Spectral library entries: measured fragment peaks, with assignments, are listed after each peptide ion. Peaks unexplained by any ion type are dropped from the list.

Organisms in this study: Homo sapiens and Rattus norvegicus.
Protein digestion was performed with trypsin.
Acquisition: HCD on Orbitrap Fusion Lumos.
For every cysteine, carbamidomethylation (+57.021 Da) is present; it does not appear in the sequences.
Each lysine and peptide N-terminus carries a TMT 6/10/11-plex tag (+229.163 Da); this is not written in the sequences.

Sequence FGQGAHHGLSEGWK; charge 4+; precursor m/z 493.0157
> 102.056|7 imm E
> 110.072|43 imm H
> 120.082|12 imm F
> 159.093|76 imm W
> 195.089|8 int HG
> 230.172|46 tag ion
> 273.170|15 y2-NH3++
> 376.278|100 y1
> 377.241|5 b1
> 414.225|7 b6++
> 434.263|4 b2
> 482.755|10 b7++
> 511.266|34 b8++
> 562.323|4 b3
> 562.359|11 y2
> 567.808|5 b9++
> 602.318|7 b4-NH3
> 619.344|9 b4
> 619.381|13 y3
> 662.387|10 a5
> 690.382|25 b5
> 799.446|13 a6
> 827.442|31 b6
Match probability: 99%

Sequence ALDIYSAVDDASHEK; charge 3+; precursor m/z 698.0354
> 102.056|8 imm E
> 110.072|38 imm H
> 136.077|47 imm Y
> 225.100|11 int SH
> 230.172|100 tag ion
> 273.214|11 a1
> 301.209|19 b1
> 321.695|24 y3++
> 356.697|8 y4-NH3++
> 365.210|11 y4++
> 376.278|77 y1
> 414.294|10 b2
> 487.311|21 y2-H2O
> 505.322|62 y2
> 529.322|96 b3
> 642.411|58 b4
> 729.415|21 y4
> 777.475|7 a5
> 805.471|26 b5
> 874.493|24 b6-H2O
> 892.503|26 b6
> 945.532|10 b7-H2O
> 963.542|16 b7
> 1030.509|12 y7
> 1292.666|8 b10
Match probability: 99%

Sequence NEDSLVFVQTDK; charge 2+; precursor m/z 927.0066
> 120.081|6 imm F
> 201.125|4 int SL
> 219.150|6 int VF-CO
> 230.172|100 tag ion
> 247.146|5 int VF
> 298.142|2 int DSL-H2O
> 300.194|3 int SLV
> 316.153|3 int DSL
> 316.220|10 a1
> 344.215|23 b1
> 376.278|70 y1
> 445.264|14 a2
> 473.259|19 b2
> 491.306|14 y2
> 571.259|4 b3-NH3
> 588.287|76 b3
> 592.354|19 y3
> 647.324|10 a4
> 657.309|8 b4-H2O
> 675.319|65 b4
> 702.404|4 y4-H2O
> 703.387|8 y4-NH3
> 720.414|18 y4
> 760.409|39 a5
> 770.393|12 b5-H2O
> 771.376|3 b5-NH3
> 788.403|71 b5
> 819.483|14 y5
> 859.478|11 a6
> 869.463|3 b6-H2O
> 870.449|3 b6-NH3
> 887.473|57 b6
> 966.552|19 y6
> 1006.547|8 a7
> 1016.532|3 b7-H2O
> 1017.520|3 b7-NH3
> 1034.542|33 b7
> 1065.621|7 y7
> 1105.621|3 a8
> 1133.612|10 b8
> 1261.673|3 b9
> 1265.737|4 y9
> 1477.749|2 b11
Match probability: 99%

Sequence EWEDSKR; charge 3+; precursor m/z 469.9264
> 102.056|7 imm E
> 112.088|12 imm R-NH3
> 158.093|17 y1-NH3
> 159.093|17 imm W
> 175.120|60 y1
> 230.172|100 tag ion
> 310.210|66 y3++
> 331.220|16 a1
> 359.215|40 b1
> 367.724|13 y4++
> 445.300|11 int SK
> 515.355|7 y2-NH3
> 517.303|7 a2
> 525.286|17 y6++
> 545.297|16 b2
> 602.386|7 y3-NH3
> 646.343|6 a3
> 674.340|15 b3
> 789.367|33 b4
> 876.401|5 b5
Match probability: 99%

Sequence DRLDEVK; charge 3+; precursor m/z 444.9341
> 102.056|12 imm E
> 230.172|50 tag ion
> 245.079|5 int DE
> 251.155|28 b2++
> 345.199|20 b1
> 365.211|100 b4++
> 376.278|90 y1
> 385.222|6 int RLD
> 429.733|21 b5++
> 475.348|41 y2
> 484.276|45 b2-NH3
> 494.807|12 y6++
> 586.380|12 y3-H2O
> 597.360|16 b3-NH3
> 604.391|32 y3
> 712.388|44 b4-NH3
> 719.419|16 y4
> 729.415|13 b4
> 832.506|6 y5
> 841.432|21 b5-NH3
> 858.459|10 b5
Match probability: 99%

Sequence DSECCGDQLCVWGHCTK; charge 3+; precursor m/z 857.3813
> 101.072|11 imm Q
> 110.072|52 imm H
> 133.044|41 imm C(cam)
> 159.093|42 imm W
> 167.094|14 int GH-CO
> 173.057|8 int GD
> 195.089|25 int GH
> 230.172|80 tag ion
> 244.094|8 int DQ
> 298.099|9 int HC
> 301.117|7 int GDQ
> 333.089|22 int CGD
> 345.199|27 b1
> 376.278|44 y1
> 381.169|7 int WGH
> 387.713|13 y4++
> 404.237|8 a2
> 432.232|17 b2
> 477.327|60 y2
> 493.121|11 int CCGD
> 533.281|16 a3
> 561.276|63 b3
> 630.297|8 y8-NH3++
> 637.359|92 y3
> 693.313|22 a4
> 721.307|53 b4
> 774.419|24 y4
> 831.440|46 y5
> 853.345|18 a5
> 881.339|26 b5
> 938.360|20 b6
> 1017.522|26 y6
> 1053.389|100 b7
> 1116.592|6 y7
> 1153.454|15 a8
> 1181.448|51 b8
> 1266.540|6 a9
> 1294.532|17 b9
> 1426.568|9 a10
> 1454.566|9 b10
Match probability: 99%